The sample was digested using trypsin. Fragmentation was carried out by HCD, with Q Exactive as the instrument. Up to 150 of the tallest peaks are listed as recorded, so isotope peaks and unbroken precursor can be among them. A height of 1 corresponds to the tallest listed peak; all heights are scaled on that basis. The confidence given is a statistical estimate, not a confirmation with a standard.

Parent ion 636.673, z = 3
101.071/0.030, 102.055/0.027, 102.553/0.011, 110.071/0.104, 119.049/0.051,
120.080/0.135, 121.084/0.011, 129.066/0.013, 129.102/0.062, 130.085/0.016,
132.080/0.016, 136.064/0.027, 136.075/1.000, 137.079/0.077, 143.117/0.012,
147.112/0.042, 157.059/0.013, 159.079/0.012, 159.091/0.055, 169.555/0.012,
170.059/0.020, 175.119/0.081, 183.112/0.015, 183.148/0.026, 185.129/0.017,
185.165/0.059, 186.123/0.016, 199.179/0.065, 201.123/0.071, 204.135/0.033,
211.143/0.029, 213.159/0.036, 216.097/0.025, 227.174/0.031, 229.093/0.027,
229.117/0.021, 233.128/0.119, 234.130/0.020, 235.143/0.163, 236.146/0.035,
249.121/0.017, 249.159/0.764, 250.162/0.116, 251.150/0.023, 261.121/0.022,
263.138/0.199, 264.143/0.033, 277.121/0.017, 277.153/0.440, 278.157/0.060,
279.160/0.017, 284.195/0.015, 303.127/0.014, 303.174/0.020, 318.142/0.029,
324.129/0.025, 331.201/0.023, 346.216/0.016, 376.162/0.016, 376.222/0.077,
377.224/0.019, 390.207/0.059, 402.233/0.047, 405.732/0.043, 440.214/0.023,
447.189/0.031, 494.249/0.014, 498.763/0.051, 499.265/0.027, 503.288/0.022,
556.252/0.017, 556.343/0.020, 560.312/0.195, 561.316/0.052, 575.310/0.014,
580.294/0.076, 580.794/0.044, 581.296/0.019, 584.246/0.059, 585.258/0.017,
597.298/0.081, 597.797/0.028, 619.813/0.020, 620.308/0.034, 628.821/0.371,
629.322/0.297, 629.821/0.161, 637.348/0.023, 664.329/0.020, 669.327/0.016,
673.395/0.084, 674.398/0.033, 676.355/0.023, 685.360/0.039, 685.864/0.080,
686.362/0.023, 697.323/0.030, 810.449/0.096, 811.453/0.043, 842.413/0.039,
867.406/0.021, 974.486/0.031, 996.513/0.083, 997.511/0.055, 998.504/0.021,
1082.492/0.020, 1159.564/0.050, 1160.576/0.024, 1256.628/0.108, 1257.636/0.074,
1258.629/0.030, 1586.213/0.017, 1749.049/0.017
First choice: YLVYLPYGEHIGISQR
Conf.: very strong
Modifications: none
Chemical formula: C90H134N22O24
Calculated mass: 1906.9941 Da
Share of listed intensity explained: 81%
Backbone bonds with an ion: 13 of 15
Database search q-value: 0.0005
Stretches of unproven order: Y1-L2, G8-E9
Assigned peaks: 136.075 imm. Y | 249.159 a2 | 277.153 b2 | 628.821 y11²⁺ | 629.322 y11²⁺ M+1 | 263.138 int VY | 560.312 y5 | 235.143 int VY-CO | 629.821 y11²⁺ M+2 | 233.128 int PY-CO | 250.162 a2 M+1 | 1256.628 y11 | 110.071 imm. H | 810.449 y7 | 673.395 y6 | 996.513 y9 | 175.119 y1 | 376.222 b3 | 137.079 imm. Y M+1 | 580.294 y10²⁺ | 1257.636 y11 M+1 | 201.123 int IS | 278.157 b2 M+1 | 584.246 int PYGEH | 390.207 y3 | 185.165 int LV-CO | 997.511 y9 M+1 | 561.316 y5 M+1 | 498.763 y9²⁺ | 1159.564 y10 | 580.794 y10²⁺ M+1 | 405.732 y7²⁺ | 811.453 y7 M+1 | 685.360 y12²⁺ | 213.159 int LV | 236.146 int VY-CO M+1 | 620.308 y11-NH3²⁺ | 264.143 int VY M+1 | 674.398 y6 M+1 | 697.323 int PYGEHI | 101.071 imm. Q | 1258.629 y11 M+2 | 211.143 int LP | 318.142 int PYG | 499.265 y9²⁺ M+1 | 102.055 imm. E | 183.148 int LP-CO | 324.129 int GEH | 216.097 int SQ | 1160.576 y10 M+1 | 251.150 int HI | 676.355 y12-H2O²⁺ | 503.288 y4 | 261.121 int PY | 619.813 y11-H2O²⁺ | 303.174 y2 | 234.130 int PY-CO M+1 | 377.224 b3 M+1 | 581.296 y10²⁺ M+2 | 279.160 b2 M+2 | 284.195 int IGI | 183.112 int IS-H2O